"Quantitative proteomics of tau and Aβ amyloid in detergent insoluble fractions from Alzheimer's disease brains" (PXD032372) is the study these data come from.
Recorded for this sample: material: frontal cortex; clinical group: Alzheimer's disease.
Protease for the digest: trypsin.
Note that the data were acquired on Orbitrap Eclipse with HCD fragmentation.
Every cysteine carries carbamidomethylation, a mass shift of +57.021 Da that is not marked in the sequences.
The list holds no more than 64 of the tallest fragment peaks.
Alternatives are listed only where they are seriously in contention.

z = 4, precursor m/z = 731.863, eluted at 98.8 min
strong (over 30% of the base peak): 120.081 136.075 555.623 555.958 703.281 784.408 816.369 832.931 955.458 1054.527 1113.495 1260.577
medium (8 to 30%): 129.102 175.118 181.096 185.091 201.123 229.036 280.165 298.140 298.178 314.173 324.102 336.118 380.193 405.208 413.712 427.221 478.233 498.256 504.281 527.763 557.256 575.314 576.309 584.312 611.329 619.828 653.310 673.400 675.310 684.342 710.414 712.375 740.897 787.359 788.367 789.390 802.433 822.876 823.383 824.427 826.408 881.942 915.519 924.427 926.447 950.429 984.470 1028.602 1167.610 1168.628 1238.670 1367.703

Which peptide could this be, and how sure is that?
{"YCLEHLPAEFPSLEALVENHAVTER": "high, 99%"}

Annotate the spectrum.
120.081 is immonium F; 136.075 is immonium Y; 175.118 is y1; 185.091 is internal PS; 201.123 is internal SL; 280.165 is internal PSL-H2O; 298.140 is internal PAE; 298.178 is internal PSL; 314.173 is internal LEA; 324.102 is b2; 380.193 is internal LEH; 405.208 is y3; 413.712 is y7++; 427.221 is internal PSLE; 478.233 is y8++; 498.256 is internal PSLEA; 504.281 is y4; 527.763 is y9++; 555.623 is y15+++; 555.958 is y15+++ 13C; 557.256 is b9++; 575.314 is y5; 584.312 is y10++; 619.828 is y11++; 684.342 is y12++; 703.281 is b5; 712.375 is y6; 740.897 is y13++; 784.408 is y14++; 816.369 is b6; 824.427 is y15-NH3++; 826.408 is y7; 832.931 is y15++; 955.458 is y8; 984.470 is b8; 1054.527 is y9; 1113.495 is b9; 1167.610 is y10; 1238.670 is y11; 1260.577 is b10; 1367.703 is y12

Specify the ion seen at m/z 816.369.
The ion b6 gives the peak at m/z 816.369; it corresponds to the first 6 residues (YCLEHL), charge 1+.

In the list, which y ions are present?
y1, y3, y4, y5, y6, y7, y8, y9, y10, y11, y12, y13, y14 and y15.

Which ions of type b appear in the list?
b2, b5, b6, b8, b9 and b10.

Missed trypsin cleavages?
None.